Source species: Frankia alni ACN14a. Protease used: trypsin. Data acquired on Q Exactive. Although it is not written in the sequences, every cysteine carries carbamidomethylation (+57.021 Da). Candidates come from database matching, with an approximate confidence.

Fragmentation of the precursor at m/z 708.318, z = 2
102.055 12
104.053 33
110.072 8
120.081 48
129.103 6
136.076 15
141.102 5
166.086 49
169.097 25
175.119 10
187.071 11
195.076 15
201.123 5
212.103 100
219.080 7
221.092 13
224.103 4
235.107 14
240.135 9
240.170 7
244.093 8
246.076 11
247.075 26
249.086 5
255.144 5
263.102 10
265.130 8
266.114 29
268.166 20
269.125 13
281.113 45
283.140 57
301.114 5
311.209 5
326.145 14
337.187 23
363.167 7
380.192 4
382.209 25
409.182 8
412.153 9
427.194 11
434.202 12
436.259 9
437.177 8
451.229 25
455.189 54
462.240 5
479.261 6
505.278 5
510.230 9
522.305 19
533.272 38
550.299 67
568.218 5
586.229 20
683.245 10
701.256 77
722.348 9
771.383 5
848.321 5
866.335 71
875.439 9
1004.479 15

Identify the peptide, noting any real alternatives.
NPAPAVPGGGGEMDF (secure, 99%)

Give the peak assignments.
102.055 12 imm. E
104.053 33 imm. M
110.072 8 unknown
120.081 48 imm. F
129.103 6 unknown
136.076 15 unknown
141.102 5 int. PA-CO
166.086 49 y1
169.097 25 int. PA
175.119 10 unknown
187.071 11 int. GE
195.076 15 b2-NH3
201.123 5 unknown
212.103 100 b2
219.080 7 int. MD-CO
221.092 13 unknown
224.103 4 unknown
235.107 14 unknown
240.135 9 int. APA
240.170 7 unknown
244.093 8 int. GGE
246.076 11 unknown
247.075 26 int. MD
249.086 5 unknown
255.144 5 a3
263.102 10 y2-H2O
265.130 8 b3-H2O
266.114 29 b3-NH3
268.166 20 int. PAV
269.125 13 int. PGGG
281.113 45 y2
283.140 57 b3
301.114 5 int. GGGE
311.209 5 unknown
326.145 14 int. PGGGG
337.187 23 int. PAPA
363.167 7 b4-NH3
380.192 4 b4
382.209 25 unknown
409.182 8 unknown
412.153 9 y3
427.194 11 unknown
434.202 12 b5-NH3
436.259 9 int. PAPAV
437.177 8 unknown
451.229 25 b5
455.189 54 int. PGGGGE
462.240 5 unknown
479.261 6 int. PAVPGG
505.278 5 unknown
510.230 9 unknown
522.305 19 a6
533.272 38 b6-NH3
550.299 67 b6
568.218 5 unknown
586.229 20 unknown
683.245 10 unknown
701.256 77 unknown
722.348 9 unknown
771.383 5 unknown
848.321 5 y9-H2O
866.335 71 y9
875.439 9 b11
1004.479 15 b12